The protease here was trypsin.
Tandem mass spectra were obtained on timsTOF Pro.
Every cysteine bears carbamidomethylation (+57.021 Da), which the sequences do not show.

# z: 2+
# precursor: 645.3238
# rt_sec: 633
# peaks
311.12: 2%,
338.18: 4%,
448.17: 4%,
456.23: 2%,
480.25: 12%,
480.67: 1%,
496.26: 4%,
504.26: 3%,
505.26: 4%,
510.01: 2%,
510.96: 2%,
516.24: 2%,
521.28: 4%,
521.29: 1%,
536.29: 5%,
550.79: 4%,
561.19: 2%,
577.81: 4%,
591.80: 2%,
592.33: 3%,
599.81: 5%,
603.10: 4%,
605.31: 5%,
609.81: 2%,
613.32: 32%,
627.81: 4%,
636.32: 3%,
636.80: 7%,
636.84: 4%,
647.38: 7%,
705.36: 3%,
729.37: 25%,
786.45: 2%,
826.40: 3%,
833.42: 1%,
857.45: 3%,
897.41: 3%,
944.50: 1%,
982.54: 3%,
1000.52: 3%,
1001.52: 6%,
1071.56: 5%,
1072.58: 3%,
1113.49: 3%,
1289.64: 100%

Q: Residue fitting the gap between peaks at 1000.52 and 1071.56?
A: They sit 71.04 apart, and that matches alanine (A) (residue mass 71.04).

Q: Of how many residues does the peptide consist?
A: 12 residues long.

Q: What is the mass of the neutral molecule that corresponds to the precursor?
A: Using (m/z − 1.00728) × 2, the mass is 1288.633 Da.

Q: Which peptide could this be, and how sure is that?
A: AM[Oxidation]AGTLHAQFAR (confidence 99%)

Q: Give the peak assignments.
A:
- 1289.64: precursor
- 729.37: y6
- 636.80: precursor-NH3 2+
- 536.29: y10 2+
- 1071.56: y10
- 577.81: y11-CH4SO 2+
- 897.41: b9
- 636.32: precursor-H2O 2+
- 504.26: y4-NH3
- 592.33: y5
- 1000.52: y9
- 982.54: y9-H2O
- 609.81: y11 2+
- 521.29: y4

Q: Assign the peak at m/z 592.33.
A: The peak at m/z 592.33 is assigned to y5, which represents the last 5 residues (AQFAR), charge 1+.

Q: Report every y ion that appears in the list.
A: y4, y5, y6, y9, y10 and y11.

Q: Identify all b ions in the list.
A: b9.

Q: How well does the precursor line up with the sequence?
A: The error is -1.2 ppm, given a calculated m/z of 645.3246.